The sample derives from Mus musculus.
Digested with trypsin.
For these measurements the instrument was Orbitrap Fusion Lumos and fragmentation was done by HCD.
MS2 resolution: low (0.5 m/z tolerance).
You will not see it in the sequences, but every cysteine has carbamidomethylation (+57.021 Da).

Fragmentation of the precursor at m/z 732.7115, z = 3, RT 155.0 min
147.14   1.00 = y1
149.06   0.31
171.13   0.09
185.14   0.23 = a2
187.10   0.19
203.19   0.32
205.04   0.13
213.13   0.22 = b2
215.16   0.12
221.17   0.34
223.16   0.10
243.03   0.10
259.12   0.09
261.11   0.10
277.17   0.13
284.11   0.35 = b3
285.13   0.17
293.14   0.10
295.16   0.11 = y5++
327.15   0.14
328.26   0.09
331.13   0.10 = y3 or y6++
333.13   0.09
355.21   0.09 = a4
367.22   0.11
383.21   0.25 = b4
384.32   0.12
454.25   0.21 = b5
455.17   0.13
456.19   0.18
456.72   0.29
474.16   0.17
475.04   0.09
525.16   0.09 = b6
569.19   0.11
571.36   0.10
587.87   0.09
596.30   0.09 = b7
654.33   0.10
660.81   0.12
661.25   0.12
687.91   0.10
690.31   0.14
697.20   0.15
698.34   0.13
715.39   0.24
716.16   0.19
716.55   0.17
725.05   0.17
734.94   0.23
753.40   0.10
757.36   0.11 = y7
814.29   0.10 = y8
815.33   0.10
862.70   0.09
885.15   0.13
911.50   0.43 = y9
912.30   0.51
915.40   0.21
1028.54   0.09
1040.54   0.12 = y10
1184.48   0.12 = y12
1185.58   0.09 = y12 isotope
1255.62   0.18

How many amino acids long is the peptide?
23 residues in total.

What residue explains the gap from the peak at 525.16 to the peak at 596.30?
Peak-to-peak difference 71.14; matches alanine (A), residue mass 71.04.

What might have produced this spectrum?
(+42.01)-AVAVAAAGVLM(+15.99)GSEPGPAEELAK
Est. probability: 99%

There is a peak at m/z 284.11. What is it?
Ion: b3. m/z: 284.11. Corresponds to the first 3 residues (AVA), charge 1+.

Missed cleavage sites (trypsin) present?
No missed cleavages.